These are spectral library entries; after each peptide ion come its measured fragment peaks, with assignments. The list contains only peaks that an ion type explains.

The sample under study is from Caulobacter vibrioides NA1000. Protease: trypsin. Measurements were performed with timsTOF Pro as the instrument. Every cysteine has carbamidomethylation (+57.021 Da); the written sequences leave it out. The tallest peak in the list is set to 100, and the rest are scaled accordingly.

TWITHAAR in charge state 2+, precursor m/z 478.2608
* 668.383: 100 = y6
* 555.299: 91 = y5
* 260.138: 27 = a2
* 288.133: 22 = b2
* 454.252: 22 = y4
* 854.463: 16 = y7
* 317.194: 15 = y3
* 837.439: 9 = y7-NH3
* 651.357: 8 = y6-NH3
* 437.226: 7 = y4-NH3
* 352.196: 6 = int ITH
* 334.697: 4 = y6(2+)
* 538.274: 4 = y5-NH3
* 423.235: 4 = int ITHA
* 401.219: 4 = b3
* 381.187: 4 = int THAA
* 278.153: 3 = y5(2+)
* 310.153: 3 = int THA
* 537.288: 3 = y5-H2O
* 239.113: 3 = int TH
* 246.157: 2 = y2
* 270.123: 2 = b2-H2O
* 300.163: 2 = y3-NH3
* 650.374: 2 = y6-H2O
* 280.138: 2 = int HAA
* 710.368: 1 = b6
* 227.629: 1 = y4(2+)
Posterior probability: 99%

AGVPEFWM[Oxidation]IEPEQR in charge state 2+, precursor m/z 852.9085
* 1704.804: 100 = precursor
* 1477.677: 88 = y11
* 529.277: 53 = y4
* 787.377: 23 = b7
* 374.169: 17 = int PEF
* 658.314: 14 = y5
* 771.404: 13 = y6
* 303.172: 12 = y2
* 1251.595: 9 = y9
* 432.216: 9 = y3
Posterior probability: 99%

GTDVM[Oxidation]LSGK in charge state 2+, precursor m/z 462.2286
* 551.285: 100 = y5
* 650.356: 57 = y6
* 765.385: 44 = y7
* 404.251: 42 = y4
* 256.091: 33 = b3-H2O
* 487.288: 32 = y5-CH4SO
* 586.360: 23 = y6-CH4SO
* 362.141: 23 = int DVM[Oxidation]
* 701.389: 19 = y7-CH4SO
* 291.164: 11 = y3
* 424.716: 10 = y8-H2O(2+)
Posterior probability: 99%

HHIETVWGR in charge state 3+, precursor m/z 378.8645
* 418.219: 100 = y3
* 370.199: 63 = b3-H2O
* 275.125: 43 = b2
* 517.286: 32 = y4
* 618.329: 24 = y5
* 388.210: 19 = b3
* 600.287: 17 = b5-H2O
* 401.196: 12 = y3-NH3
* 517.249: 10 = b4
* 618.294: 8 = b5
* 247.133: 6 = a2
* 729.364: 6 = y6-H2O
* 747.383: 4 = y6
* 232.142: 3 = y2
* 201.099: 3 = y3-NH3(2+)
* 301.155: 3 = y5-NH3(2+)
* 400.207: 3 = y3-H2O
* 444.223: 2 = int TVWG
* 600.335: 2 = y5-H2O
Posterior probability: 99%